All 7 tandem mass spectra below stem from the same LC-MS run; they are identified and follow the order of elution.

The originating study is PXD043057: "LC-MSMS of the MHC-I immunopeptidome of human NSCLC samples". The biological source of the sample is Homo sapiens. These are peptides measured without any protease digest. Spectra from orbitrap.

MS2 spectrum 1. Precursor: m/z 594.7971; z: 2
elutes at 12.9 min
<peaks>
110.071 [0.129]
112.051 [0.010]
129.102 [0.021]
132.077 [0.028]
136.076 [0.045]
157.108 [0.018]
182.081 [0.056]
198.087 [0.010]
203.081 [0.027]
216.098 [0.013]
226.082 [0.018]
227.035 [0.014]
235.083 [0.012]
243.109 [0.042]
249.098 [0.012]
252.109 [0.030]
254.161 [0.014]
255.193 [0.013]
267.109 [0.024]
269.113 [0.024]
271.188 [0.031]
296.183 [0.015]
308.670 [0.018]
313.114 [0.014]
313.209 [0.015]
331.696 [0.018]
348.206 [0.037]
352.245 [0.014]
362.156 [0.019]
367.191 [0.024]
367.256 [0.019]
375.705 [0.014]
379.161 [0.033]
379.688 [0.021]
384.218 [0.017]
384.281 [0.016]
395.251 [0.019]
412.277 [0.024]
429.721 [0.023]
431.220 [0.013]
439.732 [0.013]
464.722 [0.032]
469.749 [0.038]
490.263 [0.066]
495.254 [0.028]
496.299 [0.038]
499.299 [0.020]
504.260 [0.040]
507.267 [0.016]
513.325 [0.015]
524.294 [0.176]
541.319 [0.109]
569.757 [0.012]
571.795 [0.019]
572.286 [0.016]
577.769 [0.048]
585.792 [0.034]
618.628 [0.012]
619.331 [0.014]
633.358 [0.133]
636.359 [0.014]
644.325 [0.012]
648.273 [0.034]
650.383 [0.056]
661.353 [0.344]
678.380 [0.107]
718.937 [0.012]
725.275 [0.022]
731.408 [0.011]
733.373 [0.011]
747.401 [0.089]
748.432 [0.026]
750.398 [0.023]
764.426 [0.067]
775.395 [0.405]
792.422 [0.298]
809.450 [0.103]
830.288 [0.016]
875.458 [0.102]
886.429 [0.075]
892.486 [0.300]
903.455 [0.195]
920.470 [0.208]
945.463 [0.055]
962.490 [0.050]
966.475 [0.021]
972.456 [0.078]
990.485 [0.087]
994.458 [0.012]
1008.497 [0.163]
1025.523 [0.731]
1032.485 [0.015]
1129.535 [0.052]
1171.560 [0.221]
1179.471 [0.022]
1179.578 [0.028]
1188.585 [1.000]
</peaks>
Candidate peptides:
* RRVEHNQSY, probability 99%
PTMs: none
Chemical formula: C49H77N19O16
Bond coverage: 8 of 8
From protein: Lamina-associated polypeptide 2, isoforms beta/gamma (TMPO, P42167)
Position in protein: 215-223
Taxon: Homo sapiens
Measured neutral mass: 1187.580 Da
Peak labels: {"y1": 182.08, "y2": 269.11, "y5": 648.27, "y8": 1032.49, "b2": 313.21, "b3": 412.28, "b4": 541.32, "b5": 678.38, "b6": 792.42, "b8^2": 504.26, "y3-H2O": 379.16, "b2-NH3": 296.18, "b3-NH3": 395.25, "b4-NH3": 524.29, "b5-NH3": 661.35, "b6-NH3": 775.40, "b7-NH3": 903.46, "b8-NH3": 990.49, "b8-H2O^2": 495.25, "a3": 384.28, "a4": 513.33, "a5": 650.38, "a6": 764.43, "p-H2O^2": 585.79, "p": 1188.59, "immonium H": 110.07, "immonium Y": 136.08}

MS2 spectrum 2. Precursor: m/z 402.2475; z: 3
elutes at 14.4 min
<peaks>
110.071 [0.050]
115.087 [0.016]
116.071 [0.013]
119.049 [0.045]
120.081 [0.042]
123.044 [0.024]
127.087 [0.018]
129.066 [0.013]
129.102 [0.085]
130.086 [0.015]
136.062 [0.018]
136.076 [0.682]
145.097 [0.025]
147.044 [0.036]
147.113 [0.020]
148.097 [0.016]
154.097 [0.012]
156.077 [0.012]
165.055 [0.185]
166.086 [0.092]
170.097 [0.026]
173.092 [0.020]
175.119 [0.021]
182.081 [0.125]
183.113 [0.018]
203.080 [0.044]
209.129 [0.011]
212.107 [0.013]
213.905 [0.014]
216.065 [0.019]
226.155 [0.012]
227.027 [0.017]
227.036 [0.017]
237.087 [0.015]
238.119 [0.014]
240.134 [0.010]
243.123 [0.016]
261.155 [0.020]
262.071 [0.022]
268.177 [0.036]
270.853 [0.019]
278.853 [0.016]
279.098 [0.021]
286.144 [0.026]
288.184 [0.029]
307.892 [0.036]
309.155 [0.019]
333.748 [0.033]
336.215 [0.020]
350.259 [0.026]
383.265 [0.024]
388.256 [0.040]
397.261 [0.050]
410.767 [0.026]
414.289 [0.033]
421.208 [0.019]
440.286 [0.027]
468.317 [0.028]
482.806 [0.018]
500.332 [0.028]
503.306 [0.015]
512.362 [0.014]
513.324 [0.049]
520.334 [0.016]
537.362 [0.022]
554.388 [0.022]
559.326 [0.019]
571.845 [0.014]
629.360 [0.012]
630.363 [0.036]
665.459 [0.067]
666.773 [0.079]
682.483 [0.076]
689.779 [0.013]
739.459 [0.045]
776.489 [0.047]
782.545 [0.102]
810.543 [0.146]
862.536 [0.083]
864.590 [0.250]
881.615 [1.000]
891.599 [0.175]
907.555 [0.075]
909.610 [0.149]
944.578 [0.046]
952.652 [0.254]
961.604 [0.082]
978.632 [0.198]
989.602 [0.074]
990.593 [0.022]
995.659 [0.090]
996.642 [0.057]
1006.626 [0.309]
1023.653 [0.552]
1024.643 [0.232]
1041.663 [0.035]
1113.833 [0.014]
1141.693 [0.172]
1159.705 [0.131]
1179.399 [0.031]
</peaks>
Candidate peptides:
* KRIRKQVNY, probability 99%
PTMs: none
Chemical formula: C53H93N19O13
Bond coverage: 5 of 8
Measured neutral mass: 1203.721 Da
Peak labels: {"y1": 182.08, "b4": 554.39, "b5": 682.48, "b6": 810.54, "b7": 909.61, "b8": 1023.65, "y2-NH3": 279.10, "b2-NH3": 268.18, "b4-NH3": 537.36, "b5-NH3": 665.46, "b6-NH3^2": 397.26, "b7-H2O": 891.60, "b8-NH3": 1006.63, "a6": 782.55, "a7": 881.62, "a8": 995.66, "immonium Y": 136.08}

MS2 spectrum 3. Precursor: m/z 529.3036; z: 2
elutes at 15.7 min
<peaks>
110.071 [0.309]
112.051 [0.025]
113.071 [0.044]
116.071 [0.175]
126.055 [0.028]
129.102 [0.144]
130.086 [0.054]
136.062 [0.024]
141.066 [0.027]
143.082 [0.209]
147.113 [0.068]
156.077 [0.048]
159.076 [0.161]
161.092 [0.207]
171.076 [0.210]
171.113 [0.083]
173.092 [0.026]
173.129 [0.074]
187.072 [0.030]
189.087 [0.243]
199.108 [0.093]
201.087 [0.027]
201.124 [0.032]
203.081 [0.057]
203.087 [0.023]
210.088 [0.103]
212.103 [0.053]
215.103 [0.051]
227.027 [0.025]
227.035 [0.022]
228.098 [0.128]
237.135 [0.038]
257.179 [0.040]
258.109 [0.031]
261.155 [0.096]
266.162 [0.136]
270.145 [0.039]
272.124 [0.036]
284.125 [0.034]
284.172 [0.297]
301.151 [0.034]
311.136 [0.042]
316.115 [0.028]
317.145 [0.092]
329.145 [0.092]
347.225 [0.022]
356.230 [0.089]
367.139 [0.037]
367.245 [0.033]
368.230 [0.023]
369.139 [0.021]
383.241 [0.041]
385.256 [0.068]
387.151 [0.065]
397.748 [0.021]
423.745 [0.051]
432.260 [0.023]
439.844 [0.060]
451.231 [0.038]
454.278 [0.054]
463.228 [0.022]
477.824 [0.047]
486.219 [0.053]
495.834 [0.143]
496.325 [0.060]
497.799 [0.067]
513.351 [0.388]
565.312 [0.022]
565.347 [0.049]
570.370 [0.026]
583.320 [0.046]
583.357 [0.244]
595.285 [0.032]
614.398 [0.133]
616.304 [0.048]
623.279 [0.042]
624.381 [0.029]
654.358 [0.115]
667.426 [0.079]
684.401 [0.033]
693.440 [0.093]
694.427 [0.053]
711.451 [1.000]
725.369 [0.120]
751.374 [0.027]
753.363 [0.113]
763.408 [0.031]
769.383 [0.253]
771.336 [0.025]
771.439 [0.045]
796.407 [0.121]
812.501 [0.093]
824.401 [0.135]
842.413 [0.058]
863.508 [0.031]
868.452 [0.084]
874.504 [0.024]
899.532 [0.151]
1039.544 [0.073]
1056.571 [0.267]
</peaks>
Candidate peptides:
* ASSTPTPIRK, probability 99%
PTMs: none
Chemical formula: C45H80N14O15
Bond coverage: 6 of 9
From protein: Arf-GAP with GTPase, ANK repeat and PH domain-containing protein 3 (AGAP3, Q96P47)
Position in protein: 321-330
Taxon: Homo sapiens
Measured neutral mass: 1056.593 Da
Peak labels: {"y1": 147.11, "y4": 513.35, "y5": 614.40, "y6": 711.45, "y6^2": 356.23, "y7": 812.50, "y8": 899.53, "b2": 159.08, "y1-H2O": 129.10, "y1-NH3": 130.09, "y4-NH3": 496.33, "y6-H2O": 693.44, "y6-NH3": 694.43, "y6-H2O^2": 347.23, "y7-H2O^2": 397.75, "b2-H2O": 141.07, "b3-H2O": 228.10, "b4-H2O": 329.15, "internal PIR": 367.25, "internal PTPIR": 565.35}
Likely also present: STVDAEAVHK, 2+, precursor 528.77. Ions: b2 189.09, y2 284.17, y3 383.24, y4 454.28, y5 583.32, y6 654.36, y7 769.38, y8 868.45

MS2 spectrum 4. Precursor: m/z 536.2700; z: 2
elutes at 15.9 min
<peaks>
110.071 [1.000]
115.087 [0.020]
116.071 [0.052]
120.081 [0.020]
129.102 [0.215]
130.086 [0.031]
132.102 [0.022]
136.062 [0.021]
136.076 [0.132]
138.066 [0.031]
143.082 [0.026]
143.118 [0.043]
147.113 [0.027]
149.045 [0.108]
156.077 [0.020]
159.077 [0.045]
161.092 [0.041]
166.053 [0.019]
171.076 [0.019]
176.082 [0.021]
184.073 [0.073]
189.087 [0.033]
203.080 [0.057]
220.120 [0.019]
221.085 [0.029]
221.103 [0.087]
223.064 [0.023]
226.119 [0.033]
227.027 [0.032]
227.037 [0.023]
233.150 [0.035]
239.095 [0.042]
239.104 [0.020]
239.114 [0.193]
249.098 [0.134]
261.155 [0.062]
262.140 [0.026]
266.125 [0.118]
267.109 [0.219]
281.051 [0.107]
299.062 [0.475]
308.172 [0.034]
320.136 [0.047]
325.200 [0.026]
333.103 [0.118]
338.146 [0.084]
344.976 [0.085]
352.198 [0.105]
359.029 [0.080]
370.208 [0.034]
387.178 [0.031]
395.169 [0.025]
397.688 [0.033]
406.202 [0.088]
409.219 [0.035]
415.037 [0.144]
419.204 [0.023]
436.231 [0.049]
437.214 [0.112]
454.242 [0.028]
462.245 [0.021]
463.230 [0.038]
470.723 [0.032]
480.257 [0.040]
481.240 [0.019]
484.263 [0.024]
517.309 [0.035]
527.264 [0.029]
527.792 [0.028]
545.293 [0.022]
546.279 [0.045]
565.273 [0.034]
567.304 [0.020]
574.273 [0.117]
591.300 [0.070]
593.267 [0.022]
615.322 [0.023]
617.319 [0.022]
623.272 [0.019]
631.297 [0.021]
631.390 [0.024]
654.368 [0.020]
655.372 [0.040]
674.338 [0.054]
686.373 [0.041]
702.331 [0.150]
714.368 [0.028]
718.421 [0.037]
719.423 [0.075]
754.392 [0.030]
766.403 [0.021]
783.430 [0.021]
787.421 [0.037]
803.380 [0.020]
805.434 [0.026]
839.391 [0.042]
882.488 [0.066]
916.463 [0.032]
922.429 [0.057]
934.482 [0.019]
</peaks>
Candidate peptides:
* HEAVHQHTL, probability 99%
PTMs: none
Chemical formula: C46H70N16O14
Bond coverage: 8 of 8
From protein: Protocadherin Fat 1 (FAT1, Q14517)
Position in protein: 1522-1530
Taxon: Homo sapiens
Measured neutral mass: 1070.525 Da
Peak labels: {"y1": 132.10, "y2": 233.15, "y3": 370.21, "y7": 805.43, "y8": 934.48, "b2": 267.11, "b3": 338.15, "b4": 437.21, "b5": 574.27, "b6": 702.33, "b7": 839.39, "b8^2": 470.72, "y3-H2O": 352.20, "y4-H2O": 480.26, "y4-NH3": 481.24, "y5-H2O": 617.32, "y7-H2O": 787.42, "y8-H2O": 916.46, "b2-H2O": 249.10, "b3-H2O": 320.14, "b4-H2O": 419.20, "b8-H2O": 922.43, "a2": 239.11, "a4": 409.22, "a5": 546.28, "a6": 674.34, "p-H2O^2": 527.26, "internal HQ": 266.13, "internal AVH": 308.17, "internal AVHQ": 436.23, "immonium H": 110.07}

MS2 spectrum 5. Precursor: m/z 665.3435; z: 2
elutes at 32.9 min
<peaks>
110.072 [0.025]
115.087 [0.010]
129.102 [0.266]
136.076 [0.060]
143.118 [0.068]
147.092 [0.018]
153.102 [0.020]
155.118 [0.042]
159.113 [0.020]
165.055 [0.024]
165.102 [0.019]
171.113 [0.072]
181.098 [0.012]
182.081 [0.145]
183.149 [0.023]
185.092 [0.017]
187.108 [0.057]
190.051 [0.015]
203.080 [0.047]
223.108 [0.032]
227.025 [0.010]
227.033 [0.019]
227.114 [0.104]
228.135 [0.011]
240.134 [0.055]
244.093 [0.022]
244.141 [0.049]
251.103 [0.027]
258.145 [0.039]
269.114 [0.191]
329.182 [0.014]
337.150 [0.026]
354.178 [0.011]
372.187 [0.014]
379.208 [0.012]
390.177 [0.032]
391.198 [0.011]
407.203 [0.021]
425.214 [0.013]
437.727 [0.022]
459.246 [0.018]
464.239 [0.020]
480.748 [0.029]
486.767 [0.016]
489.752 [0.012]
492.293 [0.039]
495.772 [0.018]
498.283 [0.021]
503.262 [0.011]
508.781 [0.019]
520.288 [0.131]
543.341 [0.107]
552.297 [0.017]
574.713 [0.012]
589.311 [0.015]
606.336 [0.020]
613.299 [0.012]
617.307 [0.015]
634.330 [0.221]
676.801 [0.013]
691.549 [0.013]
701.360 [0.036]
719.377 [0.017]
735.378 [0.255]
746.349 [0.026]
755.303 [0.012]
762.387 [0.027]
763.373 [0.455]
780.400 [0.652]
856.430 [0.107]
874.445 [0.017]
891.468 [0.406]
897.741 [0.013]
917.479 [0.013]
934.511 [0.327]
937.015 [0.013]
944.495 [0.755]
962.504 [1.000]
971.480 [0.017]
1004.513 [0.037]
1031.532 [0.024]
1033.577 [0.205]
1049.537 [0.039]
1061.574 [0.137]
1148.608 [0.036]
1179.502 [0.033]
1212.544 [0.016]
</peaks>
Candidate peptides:
* SRYLNEKAVSY, probability 99%
PTMs: none
Chemical formula: C59H92N16O19
Bond coverage: 9 of 10
From protein: Phosphatidylinositol-binding clathrin assembly protein (PICALM, Q13492)
Position in protein: 128-138
Taxon: Homo sapiens
Measured neutral mass: 1328.672 Da
Peak labels: {"y1": 182.08, "y2": 269.11, "b2": 244.14, "b3": 407.20, "b4": 520.29, "b5": 634.33, "b6": 763.37, "b7": 891.47, "b8": 962.50, "b9": 1061.57, "b10": 1148.61, "y2-H2O": 251.10, "b2-NH3": 227.11, "b3-NH3": 390.18, "b4-NH3": 503.26, "b5-NH3": 617.31, "b6-NH3": 746.35, "b7-NH3": 874.45, "b7-NH3^2": 437.73, "b8-H2O": 944.50, "a3": 379.21, "a4": 492.29, "a5": 606.34, "a6": 735.38, "a8": 934.51, "a9": 1033.58, "internal AV-CO": 143.12, "internal VS-CO": 159.11, "internal AV": 171.11, "internal VS": 187.11, "internal LN": 228.14, "internal EK-H2O": 240.13, "internal NE": 244.09, "internal EK": 258.15, "internal EKA": 329.18, "internal NEK-H2O": 354.18, "internal NEK": 372.19, "internal YLN": 391.20, "immonium Y": 136.08}

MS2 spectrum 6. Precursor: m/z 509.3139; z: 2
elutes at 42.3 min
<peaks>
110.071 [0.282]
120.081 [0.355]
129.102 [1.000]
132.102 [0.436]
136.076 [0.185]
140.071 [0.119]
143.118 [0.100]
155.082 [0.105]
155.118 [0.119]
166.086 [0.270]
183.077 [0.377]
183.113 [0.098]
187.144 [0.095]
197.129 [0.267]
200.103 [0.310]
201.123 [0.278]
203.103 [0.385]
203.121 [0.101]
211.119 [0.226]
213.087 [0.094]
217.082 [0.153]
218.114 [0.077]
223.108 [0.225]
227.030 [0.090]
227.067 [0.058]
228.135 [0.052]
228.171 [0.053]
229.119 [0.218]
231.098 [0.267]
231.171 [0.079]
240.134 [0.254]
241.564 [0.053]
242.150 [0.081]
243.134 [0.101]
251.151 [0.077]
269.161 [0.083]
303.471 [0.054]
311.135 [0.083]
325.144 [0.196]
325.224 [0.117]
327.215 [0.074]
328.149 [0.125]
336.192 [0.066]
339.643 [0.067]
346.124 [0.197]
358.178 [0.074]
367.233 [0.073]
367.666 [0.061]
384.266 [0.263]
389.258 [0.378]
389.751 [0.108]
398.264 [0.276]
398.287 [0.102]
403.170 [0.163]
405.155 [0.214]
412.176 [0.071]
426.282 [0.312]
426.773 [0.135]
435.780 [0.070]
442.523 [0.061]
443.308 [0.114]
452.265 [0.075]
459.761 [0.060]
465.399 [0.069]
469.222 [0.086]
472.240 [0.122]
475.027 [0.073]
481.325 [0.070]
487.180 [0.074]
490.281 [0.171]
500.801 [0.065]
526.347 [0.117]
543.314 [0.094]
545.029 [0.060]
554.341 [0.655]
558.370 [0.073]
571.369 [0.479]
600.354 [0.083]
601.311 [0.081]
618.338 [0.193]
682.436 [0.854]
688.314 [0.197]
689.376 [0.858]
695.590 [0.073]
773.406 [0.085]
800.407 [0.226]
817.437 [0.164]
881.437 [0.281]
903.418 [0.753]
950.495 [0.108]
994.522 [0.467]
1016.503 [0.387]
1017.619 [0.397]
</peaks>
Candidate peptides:
* ARVVQKLGF, probability 99%
PTMs: none
Chemical formula: C47H80N14O11
Bond coverage: 6 of 8
Measured neutral mass: 1016.613 Da
Peak labels: {"y1": 166.09, "y2": 223.11, "y3": 336.19, "b3": 327.22, "b4": 426.28, "b5": 554.34, "b6": 682.44, "b7^2": 398.26, "b8^2": 426.77, "b2-NH3": 211.12, "b5-NH3^2": 269.16, "b7-H2O^2": 389.26, "b7-NH3^2": 389.75, "a4": 398.29, "a5": 526.35, "p-NH3^2": 500.80, "p": 1017.62, "immonium F": 120.08}

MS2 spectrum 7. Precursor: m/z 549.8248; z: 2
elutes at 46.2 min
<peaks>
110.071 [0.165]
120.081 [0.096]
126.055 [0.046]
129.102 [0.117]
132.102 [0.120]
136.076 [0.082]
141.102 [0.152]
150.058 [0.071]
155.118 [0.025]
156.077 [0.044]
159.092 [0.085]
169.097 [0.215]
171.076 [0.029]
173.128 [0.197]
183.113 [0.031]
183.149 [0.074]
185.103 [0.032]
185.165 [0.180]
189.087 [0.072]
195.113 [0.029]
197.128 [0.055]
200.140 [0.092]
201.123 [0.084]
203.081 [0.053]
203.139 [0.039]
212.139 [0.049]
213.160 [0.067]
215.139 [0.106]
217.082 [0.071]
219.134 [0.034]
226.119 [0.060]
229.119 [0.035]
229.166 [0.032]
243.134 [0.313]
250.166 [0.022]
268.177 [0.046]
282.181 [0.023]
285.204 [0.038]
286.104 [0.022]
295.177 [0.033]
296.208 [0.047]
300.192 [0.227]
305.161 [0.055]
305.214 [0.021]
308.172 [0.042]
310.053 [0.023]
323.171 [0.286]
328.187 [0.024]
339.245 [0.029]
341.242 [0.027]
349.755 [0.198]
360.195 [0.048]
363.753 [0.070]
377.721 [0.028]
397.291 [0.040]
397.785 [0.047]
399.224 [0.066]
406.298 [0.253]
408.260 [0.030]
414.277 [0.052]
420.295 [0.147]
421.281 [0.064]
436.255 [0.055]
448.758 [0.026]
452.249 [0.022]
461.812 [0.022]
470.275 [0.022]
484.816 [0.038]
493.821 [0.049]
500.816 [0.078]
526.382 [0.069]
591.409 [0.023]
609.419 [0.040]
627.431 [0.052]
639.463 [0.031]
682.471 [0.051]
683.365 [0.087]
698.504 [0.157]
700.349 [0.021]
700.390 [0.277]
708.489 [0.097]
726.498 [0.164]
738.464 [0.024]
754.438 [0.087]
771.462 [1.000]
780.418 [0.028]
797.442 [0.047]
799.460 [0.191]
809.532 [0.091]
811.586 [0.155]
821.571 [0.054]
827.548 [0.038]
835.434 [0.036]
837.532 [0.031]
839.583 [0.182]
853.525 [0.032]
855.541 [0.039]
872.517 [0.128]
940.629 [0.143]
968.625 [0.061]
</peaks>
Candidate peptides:
* KRFGPNVPAL, probability 90%
PTMs: none
Chemical formula: C51H83N15O12
Bond coverage: 5 of 9
From protein: Structural maintenance of chromosomes protein 6 (SMC6, Q96SB8)
Position in protein: 478-487
Taxon: Homo sapiens
Measured neutral mass: 1097.635 Da
Peak labels: {"y1": 132.10, "y2": 203.14, "y3": 300.19, "b2": 285.20, "b6": 700.39, "b7": 799.46, "b8^2": 448.76, "y3-H2O": 282.18, "b2-NH3": 268.18, "b6-NH3": 683.37, "a7": 771.46, "immonium F": 120.08}